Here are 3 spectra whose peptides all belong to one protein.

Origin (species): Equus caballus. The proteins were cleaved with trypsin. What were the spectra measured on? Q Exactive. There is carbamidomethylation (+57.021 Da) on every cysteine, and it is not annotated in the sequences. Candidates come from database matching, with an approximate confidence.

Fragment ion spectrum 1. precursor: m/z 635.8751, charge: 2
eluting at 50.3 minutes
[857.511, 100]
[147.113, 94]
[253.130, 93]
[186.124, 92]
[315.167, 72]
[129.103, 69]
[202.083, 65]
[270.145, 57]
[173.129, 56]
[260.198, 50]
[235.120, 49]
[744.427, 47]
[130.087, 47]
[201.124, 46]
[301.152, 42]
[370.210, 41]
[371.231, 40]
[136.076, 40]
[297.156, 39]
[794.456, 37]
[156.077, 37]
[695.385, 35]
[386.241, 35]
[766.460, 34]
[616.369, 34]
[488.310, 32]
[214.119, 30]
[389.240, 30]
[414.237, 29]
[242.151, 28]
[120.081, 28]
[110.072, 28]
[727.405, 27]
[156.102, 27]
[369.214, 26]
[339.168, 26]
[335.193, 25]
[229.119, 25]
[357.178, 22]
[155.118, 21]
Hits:
1. LSNVLQQVEIK 0.99
Ion assignments:
147.113	y1
260.198	y2
389.240	y3
488.310	y4
616.369	y5
744.427	y6
857.511	y7
201.124	b2
315.167	b3
414.237	b4
129.103	y1-H2O
130.087	y1-NH3
371.231	y3-H2O
727.405	y6-NH3
297.156	b3-H2O
173.129	a2
386.241	a4
186.124	internal NV-CO
202.083	internal SN
214.119	internal NV
229.119	internal VE
242.151	internal LQ
301.152	internal SNV
339.168	internal QVE-H2O
357.178	internal QVE
370.210	internal LQQ

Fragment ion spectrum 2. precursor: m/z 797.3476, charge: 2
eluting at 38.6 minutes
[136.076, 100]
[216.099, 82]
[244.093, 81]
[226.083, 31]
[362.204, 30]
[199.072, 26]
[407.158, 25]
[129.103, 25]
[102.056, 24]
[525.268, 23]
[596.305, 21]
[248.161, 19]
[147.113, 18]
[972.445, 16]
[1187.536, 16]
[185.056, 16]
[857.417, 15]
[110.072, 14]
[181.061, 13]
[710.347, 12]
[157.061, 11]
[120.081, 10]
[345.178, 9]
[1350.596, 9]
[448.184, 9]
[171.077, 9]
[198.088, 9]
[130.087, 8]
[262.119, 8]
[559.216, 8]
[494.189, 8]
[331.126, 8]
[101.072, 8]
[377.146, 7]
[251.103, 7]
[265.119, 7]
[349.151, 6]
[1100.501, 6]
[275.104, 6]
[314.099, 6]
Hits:
1. NEYSQDFNAYNTK 0.99
Ion assignments:
147.113	y1
248.161	y2
362.204	y3
525.268	y4
596.305	y5
710.347	y6
857.417	y7
972.445	y8
1100.501	y9
1187.536	y10
1350.596	y11
244.093	b2
407.158	b3
494.189	b4
129.103	y1-H2O
130.087	y1-NH3
345.178	y3-NH3
226.083	b2-H2O
216.099	a2
251.103	internal YS
262.119	internal FN
331.126	internal SQD
349.151	internal NAY
377.146	internal DFN
448.184	internal DFNA
101.072	Imm-Q
102.056	Imm-E
120.081	Imm-F
136.076	Imm-Y

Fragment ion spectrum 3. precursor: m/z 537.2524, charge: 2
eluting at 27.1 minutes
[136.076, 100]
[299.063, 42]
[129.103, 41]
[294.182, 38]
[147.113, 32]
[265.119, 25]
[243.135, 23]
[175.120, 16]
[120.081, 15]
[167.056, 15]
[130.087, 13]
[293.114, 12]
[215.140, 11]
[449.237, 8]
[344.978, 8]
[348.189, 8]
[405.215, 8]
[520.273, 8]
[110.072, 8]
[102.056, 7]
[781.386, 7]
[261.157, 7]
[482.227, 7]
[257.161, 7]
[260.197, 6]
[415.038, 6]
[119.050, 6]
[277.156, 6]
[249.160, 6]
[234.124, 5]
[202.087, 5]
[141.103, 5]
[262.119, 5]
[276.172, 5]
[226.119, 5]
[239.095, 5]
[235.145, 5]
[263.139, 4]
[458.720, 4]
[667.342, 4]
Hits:
1. YENFATSNK 0.99
Ion assignments:
147.113	y1
261.157	y2
348.189	y3
449.237	y4
520.273	y5
667.342	y6
781.386	y7
293.114	b2
129.103	y1-H2O
130.087	y1-NH3
265.119	a2
234.124	internal NF-CO
262.119	internal NF
102.056	Imm-E
120.081	Imm-F
136.076	Imm-Y

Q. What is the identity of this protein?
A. Apolipoprotein B (APOB, A0A3Q2HRX3).